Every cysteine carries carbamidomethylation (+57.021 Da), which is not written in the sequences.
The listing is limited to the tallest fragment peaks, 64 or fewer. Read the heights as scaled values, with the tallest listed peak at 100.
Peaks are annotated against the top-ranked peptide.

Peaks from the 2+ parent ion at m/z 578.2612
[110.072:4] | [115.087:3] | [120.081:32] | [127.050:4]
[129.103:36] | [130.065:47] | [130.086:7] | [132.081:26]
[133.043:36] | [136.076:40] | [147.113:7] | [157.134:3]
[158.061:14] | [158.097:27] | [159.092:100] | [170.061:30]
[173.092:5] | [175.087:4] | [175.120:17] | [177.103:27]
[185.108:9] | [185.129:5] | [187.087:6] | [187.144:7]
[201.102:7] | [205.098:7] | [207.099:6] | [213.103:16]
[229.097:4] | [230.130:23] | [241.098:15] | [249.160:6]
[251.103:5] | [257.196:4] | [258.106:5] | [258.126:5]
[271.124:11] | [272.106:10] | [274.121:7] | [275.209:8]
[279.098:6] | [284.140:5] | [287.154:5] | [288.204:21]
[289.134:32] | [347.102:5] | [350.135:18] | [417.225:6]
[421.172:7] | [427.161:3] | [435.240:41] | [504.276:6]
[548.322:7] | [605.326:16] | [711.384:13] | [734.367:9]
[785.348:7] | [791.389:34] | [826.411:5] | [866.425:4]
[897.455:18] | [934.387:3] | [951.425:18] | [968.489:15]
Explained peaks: 175.120 = y1 | 288.204 = y2 | 504.276 = y4 | 605.326 = y5 | 734.367 = y6 | 791.389 = y7 | 951.425 = y8 | 205.098 = b2 | 934.387 = y8-NH3 | 187.087 = b2-H2O | 177.103 = a2 | 347.102 = int(CGE) | 120.081 = immonium F | 133.043 = immonium C(cam)
Interpretation: GFCGETSELR [99%]
PTMs: only the fixed ones
Elemental formula: C47H74N14O18S
Error: +4.5 ppm
Share of listed intensity explained: 25%
Looks chimeric with: WAADYICKK, charge 2, m/z 577.79; its peaks: 147.113 = y1 | 258.126 = b2 | 275.209 = y2 | 435.240 = y3 | 548.322 = y4 | 711.384 = y5 | 826.411 = y6 | 897.455 = y7 | 968.489 = y8

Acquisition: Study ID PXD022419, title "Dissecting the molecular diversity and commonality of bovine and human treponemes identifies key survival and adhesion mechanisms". The sample: material: cell pellet. The protease here was trypsin. Instrument used: Q Exactive.